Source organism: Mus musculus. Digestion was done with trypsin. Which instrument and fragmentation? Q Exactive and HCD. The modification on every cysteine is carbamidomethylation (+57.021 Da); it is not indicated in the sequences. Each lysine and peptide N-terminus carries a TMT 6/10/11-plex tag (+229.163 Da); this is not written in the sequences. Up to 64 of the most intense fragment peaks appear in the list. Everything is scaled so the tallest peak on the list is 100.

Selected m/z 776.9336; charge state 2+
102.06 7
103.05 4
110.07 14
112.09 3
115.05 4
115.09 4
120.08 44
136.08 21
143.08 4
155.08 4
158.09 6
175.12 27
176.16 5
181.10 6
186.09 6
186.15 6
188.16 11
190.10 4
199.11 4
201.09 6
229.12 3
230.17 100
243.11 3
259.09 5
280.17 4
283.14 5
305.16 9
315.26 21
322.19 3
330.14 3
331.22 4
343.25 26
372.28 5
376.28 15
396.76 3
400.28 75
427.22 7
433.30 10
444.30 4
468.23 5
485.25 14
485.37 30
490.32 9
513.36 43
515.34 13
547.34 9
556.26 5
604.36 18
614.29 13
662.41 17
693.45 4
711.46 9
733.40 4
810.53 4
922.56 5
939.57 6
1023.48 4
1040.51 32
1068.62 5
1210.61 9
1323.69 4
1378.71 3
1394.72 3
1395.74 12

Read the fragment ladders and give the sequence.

The 2+ precursor ion, m/z 776.9336, has neutral mass 1551.853 Da.

y series from the C-terminal end, starting value H2O + H+ (19.018):
y1 175.12: +156.10 = R
y2 322.19: +147.07 = F
y3 485.25: +163.06 = Y
y4 614.29: +129.04 = E
y? 1040.51: +426.22 = residues not identified by this step
y? 1210.61: +170.10 = a gap consistent with A + V, or G + L/I
From the final y ion to the whole peptide (MH+): 342.25 = L/I with the terminal +229.16

b series (read from the N-terminus; start 1.007, a proton):
b1 343.25: +342.24 = L/I with the terminal +229.16
b2 400.28: +57.03 = G
b3 513.36: +113.08 = L/I
b5 711.46: +198.10 = a gap consistent with P + T
b6 810.53: +99.07 = V
b7 939.57: +129.04 = E
b8 1068.62: +129.05 = E
Remainder from the last b ion to MH+ minus water: 466.23 = residues not identified by this step

These steps get as far as LGL<gap 198.10>VEEYFR, leaving the gaps open. I and L are not distinguished.

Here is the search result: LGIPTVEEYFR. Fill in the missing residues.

198.10 Da is PT, whose residues add up to 198.100.
The whole peptide comes to 1551.850 Da, against 1551.853 measured.

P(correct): 99%
Fragment assignments: 102.06 [imm E], 112.09 [imm R-NH3], 120.08 [imm F], 136.08 [imm Y], 158.09 [y1-NH3], 175.12 [y1], 181.10 [int PT-H2O], 199.11 [int PT], 229.12 [int VE], 230.17 [intact tag], 259.09 [int EE], 305.16 [y2-NH3], 315.26 [a1], 322.19 [y2], 343.25 [b1], 372.28 [a2], 400.28 [b2], 427.22 [int PTVE], 468.23 [y3-NH3], 485.25 [y3], 485.37 [a3], 513.36 [b3], 556.26 [int PTVEE], 614.29 [y4], 693.45 [b5-H2O], 711.46 [b5], 810.53 [b6], 939.57 [b7], 1023.48 [y8-NH3], 1040.51 [y8], 1068.62 [b8], 1210.61 [y10]